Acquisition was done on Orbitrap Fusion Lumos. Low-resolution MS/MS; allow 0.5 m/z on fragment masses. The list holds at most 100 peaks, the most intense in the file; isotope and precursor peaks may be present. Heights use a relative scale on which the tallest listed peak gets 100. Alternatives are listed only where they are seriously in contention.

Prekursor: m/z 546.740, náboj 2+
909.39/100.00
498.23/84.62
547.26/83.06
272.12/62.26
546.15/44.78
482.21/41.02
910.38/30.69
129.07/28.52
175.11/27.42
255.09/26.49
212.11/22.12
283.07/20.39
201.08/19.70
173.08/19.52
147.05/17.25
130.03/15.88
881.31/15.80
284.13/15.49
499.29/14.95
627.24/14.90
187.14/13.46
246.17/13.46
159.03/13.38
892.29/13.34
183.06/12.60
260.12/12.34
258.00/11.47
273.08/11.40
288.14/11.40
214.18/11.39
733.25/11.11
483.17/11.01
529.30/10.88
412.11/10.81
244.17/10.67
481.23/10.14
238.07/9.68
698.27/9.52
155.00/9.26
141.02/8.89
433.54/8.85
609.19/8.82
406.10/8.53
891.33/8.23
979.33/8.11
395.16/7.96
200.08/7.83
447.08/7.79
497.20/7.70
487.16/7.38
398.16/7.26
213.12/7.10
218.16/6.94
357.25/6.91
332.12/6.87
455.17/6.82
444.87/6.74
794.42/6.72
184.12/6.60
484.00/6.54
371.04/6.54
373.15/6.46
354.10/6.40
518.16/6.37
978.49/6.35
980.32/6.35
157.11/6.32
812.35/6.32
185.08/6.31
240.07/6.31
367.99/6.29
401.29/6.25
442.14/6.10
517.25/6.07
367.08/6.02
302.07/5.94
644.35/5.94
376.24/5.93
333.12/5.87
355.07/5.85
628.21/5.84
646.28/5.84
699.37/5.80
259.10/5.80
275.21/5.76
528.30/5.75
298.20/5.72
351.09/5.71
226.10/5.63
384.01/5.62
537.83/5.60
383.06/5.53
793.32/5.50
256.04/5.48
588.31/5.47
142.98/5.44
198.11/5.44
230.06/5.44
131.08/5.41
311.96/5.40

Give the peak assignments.
175.11 = y1 | 272.12 = y2 | 401.29 = y3 | 627.24 = y5 | 698.27 = y6 | 812.35 = y7 | 979.33 = y8 | 395.16 = b3 | 157.11 = y1-H2O | 255.09 = y2-NH3 | 609.19 = y5-H2O | 794.42 = y7-H2O | 881.31 = y8-H3PO4 | 183.06 = b2-H3PO4 | 497.20 = b5-H3PO4 | 367.08 = a3 | 481.23 = y4-NH3 or y8-H2O(2+) | 628.21 = y5 13C | 980.32 = y8 13C

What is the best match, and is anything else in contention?
1. IS[Phospho]NAEPEPR (0.99)